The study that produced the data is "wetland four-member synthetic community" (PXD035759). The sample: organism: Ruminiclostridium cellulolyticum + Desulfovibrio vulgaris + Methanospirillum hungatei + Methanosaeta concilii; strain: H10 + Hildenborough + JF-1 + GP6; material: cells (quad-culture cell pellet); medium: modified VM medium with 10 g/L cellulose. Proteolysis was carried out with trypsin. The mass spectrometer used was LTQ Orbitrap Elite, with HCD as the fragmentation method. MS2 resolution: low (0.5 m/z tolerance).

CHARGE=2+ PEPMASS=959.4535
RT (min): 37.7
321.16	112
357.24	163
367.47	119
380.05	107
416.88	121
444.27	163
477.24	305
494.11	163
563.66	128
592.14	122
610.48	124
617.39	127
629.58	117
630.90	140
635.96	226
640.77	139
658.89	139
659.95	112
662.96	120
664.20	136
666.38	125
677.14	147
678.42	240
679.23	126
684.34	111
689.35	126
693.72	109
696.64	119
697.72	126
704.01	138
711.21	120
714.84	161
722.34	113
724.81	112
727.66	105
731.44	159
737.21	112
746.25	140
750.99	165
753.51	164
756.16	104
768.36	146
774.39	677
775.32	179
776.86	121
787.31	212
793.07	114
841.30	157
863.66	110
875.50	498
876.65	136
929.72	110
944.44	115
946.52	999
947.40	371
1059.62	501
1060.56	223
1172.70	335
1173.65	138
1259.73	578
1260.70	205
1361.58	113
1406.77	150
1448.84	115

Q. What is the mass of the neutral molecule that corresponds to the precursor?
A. Take the m/z, subtract 1.00728, multiply what remains by 2, and you get 1916.892 Da.

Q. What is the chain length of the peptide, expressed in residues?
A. 18 residues in total.

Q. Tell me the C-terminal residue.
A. R, that is, arginine.

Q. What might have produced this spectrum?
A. YSM[Oxidation]NFSLIATPAEGTSGR (99%)

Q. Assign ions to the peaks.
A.
477.24  y5
704.01  y14^2
746.25  b6
774.39  y8
775.32  y8 iso1
875.50  y9
876.65  y9 iso1
944.44  a8
946.52  y10
947.40  y10 iso1
1059.62  y11
1060.56  y11 iso1
1172.70  y12
1173.65  y12 iso1
1259.73  y13
1260.70  y13 iso1
1406.77  y14

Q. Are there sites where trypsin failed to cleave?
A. Count: 0.

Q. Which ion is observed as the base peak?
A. m/z 946.52 is y10: the last 10 residues (ATPAEGTSGR), charge 1+.